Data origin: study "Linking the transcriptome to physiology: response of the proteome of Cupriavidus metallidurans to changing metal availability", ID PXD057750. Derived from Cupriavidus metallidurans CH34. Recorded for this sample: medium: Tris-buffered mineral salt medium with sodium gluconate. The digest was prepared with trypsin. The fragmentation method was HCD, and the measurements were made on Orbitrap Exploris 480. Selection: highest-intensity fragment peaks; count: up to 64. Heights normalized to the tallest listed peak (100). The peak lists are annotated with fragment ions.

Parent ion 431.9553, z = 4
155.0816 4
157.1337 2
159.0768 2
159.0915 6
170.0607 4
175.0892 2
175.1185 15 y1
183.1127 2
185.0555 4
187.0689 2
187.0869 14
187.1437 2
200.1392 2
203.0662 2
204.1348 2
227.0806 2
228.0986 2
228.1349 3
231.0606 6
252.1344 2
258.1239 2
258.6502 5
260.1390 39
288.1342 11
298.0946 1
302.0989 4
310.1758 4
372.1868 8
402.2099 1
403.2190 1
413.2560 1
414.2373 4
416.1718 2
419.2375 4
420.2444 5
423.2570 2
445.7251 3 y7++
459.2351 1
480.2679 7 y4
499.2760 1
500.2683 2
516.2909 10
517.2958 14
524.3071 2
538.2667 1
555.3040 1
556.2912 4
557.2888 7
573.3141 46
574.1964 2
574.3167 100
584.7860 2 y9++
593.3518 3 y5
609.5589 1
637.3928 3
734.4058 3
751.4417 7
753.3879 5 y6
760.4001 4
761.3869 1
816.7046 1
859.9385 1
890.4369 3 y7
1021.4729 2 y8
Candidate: AADDALFMHC[+57.0215]LPAHR (probable, 90%)
Chemical formula: C74H113N23O21S2
Precursor error: -0.1 ppm
Cleavages seen: 7 of 14
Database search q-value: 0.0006
Protein match: Ornithine carbamoyltransferase (argF, Q1LJA1)
Protein positions: 254-268
Protein's organism: Cupriavidus metallidurans
Precursor neutral mass: 1723.792 Da